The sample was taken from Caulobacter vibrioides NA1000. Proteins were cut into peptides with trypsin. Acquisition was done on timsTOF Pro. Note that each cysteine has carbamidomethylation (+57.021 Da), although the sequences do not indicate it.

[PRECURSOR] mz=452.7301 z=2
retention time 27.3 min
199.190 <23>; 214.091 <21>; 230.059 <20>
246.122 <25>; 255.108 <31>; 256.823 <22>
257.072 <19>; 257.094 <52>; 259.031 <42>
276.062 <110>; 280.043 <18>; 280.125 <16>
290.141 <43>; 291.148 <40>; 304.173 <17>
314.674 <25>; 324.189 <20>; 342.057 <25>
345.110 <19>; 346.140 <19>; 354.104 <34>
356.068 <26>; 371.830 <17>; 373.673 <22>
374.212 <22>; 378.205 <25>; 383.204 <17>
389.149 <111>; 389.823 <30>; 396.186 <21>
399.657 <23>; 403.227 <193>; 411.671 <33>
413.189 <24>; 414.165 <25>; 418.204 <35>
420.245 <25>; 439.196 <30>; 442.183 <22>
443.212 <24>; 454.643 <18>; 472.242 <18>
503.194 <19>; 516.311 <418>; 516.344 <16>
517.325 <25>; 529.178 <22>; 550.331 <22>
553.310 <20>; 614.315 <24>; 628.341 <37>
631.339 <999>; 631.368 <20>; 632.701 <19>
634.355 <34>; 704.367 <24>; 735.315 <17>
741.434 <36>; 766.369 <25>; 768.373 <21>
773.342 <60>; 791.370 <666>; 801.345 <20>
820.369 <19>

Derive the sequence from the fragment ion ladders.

The uncharged mass of the precursor at m/z 452.7301 (2+) is 903.446 Da.

y ladder, starting at 19.018 for water plus a proton, read from the C-terminus:
y2 290.141: +271.123 = a gap that could be D + R
y3 403.227: +113.086 = L/I
y4 516.311: +113.084 = L/I
y5 631.339: +115.028 = D
y6 791.370: +160.031 = C(+57.02)
Last y ion to MH+: 113.08 = L/I

These steps get as far as LCDLL[gap 271.123], leaving the gaps open. Mass does not tell L from I, so L stands for either.

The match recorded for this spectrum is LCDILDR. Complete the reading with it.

DR weighs 271.128, for the gap of 271.123.
Its calculated mass is 903.448 Da, and the precursor gives 903.446.

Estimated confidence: very high, 98%
Assignments: 246.122 [a2], 276.062 [internal-CD], 290.141 [y2], 389.149 [b3], 396.186 [y6²⁺], 403.227 [y3], 516.311 [y4], 614.315 [y5-NH3], 631.339 [y5], 773.342 [y6-H2O], 791.370 [y6]